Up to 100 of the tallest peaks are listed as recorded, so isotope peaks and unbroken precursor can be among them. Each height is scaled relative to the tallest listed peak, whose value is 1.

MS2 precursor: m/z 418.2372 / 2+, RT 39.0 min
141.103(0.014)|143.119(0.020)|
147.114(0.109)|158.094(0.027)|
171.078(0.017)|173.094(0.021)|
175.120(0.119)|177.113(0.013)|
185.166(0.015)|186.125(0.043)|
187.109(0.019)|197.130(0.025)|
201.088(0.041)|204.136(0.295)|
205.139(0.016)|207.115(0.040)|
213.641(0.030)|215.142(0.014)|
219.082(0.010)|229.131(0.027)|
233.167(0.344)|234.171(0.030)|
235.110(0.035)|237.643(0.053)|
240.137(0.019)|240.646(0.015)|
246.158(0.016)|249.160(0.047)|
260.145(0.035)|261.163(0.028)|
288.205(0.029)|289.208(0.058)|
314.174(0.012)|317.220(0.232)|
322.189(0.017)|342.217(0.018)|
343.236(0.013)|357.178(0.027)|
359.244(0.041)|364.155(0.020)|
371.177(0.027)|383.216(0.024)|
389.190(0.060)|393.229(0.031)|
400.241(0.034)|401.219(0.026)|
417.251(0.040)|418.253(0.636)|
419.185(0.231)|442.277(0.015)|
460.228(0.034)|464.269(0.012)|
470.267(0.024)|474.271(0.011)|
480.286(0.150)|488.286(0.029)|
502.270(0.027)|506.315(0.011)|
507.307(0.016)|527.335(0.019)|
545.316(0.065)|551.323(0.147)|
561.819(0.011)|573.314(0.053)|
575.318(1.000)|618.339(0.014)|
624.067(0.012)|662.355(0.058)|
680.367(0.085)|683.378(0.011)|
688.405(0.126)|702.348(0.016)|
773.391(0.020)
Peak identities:
y1-NH3	158.094
y1	175.120
y2-NH3	229.131
a2	233.167
a2 iso1	234.171
y2	246.158
b2	261.163
int. ELA	314.174
y3-NH3	342.217
y3	359.244
y4	488.286
y5	575.318
y6	688.405
Match: FISELAR (99%)
Modified residues: none | Molecular formula: C38H62N10O11 | Calculated monoisotopic mass: 834.4600 Da | Bonds covered: 6 of 6 | Measured neutral mass: 834.460 Da | Residues the ladder does not order: none
Probably co-isolated: MKEIAEAYLGK, charge 3, m/z 418.23; its peaks: y1 147.114, y2 204.136, b2 260.145, y3 317.220, b3 389.190, y4 480.286, b4 502.270, y5 551.323, b5 573.314, y6 680.367, b7 773.391

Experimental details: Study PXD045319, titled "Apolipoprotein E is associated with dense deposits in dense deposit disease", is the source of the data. Sample organism: Homo sapiens. Sample details: material: laser-microdissected glomeruli (FFPE kidney biopsy); clinical group: C3 glomerulonephritis. The protein sample was treated with trypsin for digestion.